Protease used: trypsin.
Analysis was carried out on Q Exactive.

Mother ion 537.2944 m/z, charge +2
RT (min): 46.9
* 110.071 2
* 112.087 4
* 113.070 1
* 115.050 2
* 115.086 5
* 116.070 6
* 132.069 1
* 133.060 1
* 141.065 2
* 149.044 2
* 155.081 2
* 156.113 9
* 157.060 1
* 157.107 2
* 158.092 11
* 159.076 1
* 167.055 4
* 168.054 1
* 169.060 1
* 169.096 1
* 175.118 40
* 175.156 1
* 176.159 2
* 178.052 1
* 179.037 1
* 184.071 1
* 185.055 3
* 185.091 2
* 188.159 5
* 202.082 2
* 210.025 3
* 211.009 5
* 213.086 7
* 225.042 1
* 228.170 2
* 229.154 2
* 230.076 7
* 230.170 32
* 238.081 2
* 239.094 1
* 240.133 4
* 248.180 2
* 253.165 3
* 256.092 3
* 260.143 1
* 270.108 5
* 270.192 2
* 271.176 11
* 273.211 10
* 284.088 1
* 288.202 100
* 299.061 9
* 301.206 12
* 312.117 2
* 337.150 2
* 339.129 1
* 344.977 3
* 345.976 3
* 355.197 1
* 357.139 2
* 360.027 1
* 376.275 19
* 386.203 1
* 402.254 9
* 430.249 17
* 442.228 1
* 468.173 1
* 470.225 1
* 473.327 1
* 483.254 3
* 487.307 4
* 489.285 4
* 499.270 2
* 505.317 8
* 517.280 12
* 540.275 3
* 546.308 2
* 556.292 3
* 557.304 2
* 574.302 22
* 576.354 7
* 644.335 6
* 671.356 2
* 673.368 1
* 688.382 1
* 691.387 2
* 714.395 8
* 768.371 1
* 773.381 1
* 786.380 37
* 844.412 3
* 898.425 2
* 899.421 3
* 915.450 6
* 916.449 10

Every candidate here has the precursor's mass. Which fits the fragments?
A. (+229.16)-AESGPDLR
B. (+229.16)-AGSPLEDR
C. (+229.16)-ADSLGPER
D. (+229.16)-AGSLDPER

The peptide is (+229.16)-AESGPDLR (A). Per candidate, the matched b and y ions number 11 for A, 3 for B, 4 for C and 4 for D.

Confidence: very high, 99%
Fragment ions: 175.12 y1, 288.20 y2, 557.30 y5, 644.34 y6, 773.38 y7, 301.21 b1, 430.25 b2, 517.28 b3, 574.30 b4, 671.36 b5, 786.38 b6, 157.11 y1-H2O, 158.09 y1-NH3, 270.19 y2-H2O, 271.18 y2-NH3, 386.20 y3-NH3, 483.25 y4-NH3, 540.28 y5-NH3, 499.27 b3-H2O, 556.29 b4-H2O, 768.37 b6-H2O, 273.21 a1, 402.25 a2, 489.29 a3, 546.31 a4, 155.08 internal-GP, 185.09 internal-PD-CO, 213.09 internal-PD, 270.11 internal-GPD, 357.14 internal-SGPD, 112.09 R-NH3 immonium, 230.17 cleaved tag